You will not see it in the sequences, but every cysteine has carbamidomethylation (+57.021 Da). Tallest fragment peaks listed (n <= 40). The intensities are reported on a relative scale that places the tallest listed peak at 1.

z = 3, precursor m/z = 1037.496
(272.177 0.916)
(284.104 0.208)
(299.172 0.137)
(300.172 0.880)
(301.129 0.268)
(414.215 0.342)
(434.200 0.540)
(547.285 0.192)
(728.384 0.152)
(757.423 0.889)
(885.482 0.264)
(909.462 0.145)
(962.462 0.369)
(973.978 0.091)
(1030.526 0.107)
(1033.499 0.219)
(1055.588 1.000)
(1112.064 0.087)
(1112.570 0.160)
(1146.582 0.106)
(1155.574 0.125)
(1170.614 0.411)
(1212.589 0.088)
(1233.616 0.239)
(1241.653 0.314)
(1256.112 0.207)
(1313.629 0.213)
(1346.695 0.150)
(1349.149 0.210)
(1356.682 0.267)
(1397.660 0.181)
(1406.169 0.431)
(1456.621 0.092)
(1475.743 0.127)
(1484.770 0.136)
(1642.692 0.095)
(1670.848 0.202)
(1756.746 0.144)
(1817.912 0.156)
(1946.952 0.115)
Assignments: 434.200 is y4 | 547.285 is y5 | 757.423 is y7 | 885.482 is y8 | 1055.588 is y10 | 1170.614 is y11 | 1241.653 is y12 | 1356.682 is y13 | 1484.770 is y14 | 1670.848 is y16 | 1817.912 is y17 | 909.462 is y17 2+ | 1946.952 is y18 | 973.978 is y18 2+ | 1030.526 is y19 2+ | 1112.064 is y20 2+ | 1155.574 is y21 2+ | 1212.589 is y22 2+ | 1256.112 is y23 2+ | 1313.629 is y24 2+ | 1349.149 is y25 2+ | 1406.169 is y26 2+ | 300.172 is b2 | 414.215 is b3 | 1146.582 is y21-H2O 2+ | 1397.660 is y26-NH3 2+ | 272.177 is a2 | 299.172 is internal GIQ | 301.129 is internal WN | 1112.570 is y20 2+ 13C
ID: IWNADSNSYLEFGEKDAN[Deamidated]GIQPLIGSDR [high, 99%]
Matched intensity: 84%
Backbone bonds with an ion: 20 of 27
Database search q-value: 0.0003
Protein: 30K protein 24 (101735775, H9B457)
Organism: Bombyx mori
Observed mass: 3109.466 Da

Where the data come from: Material from Bombyx mori was analysed. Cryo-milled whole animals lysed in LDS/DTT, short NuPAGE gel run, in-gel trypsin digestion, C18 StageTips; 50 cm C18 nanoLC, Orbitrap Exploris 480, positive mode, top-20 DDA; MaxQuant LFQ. Recorded for this sample: material: whole animal; time: pupa, day 3 post-pupation; stage: pupa. enzyme=trypsin. Instrument used: Orbitrap Exploris 480. Fragmentation used: HCD.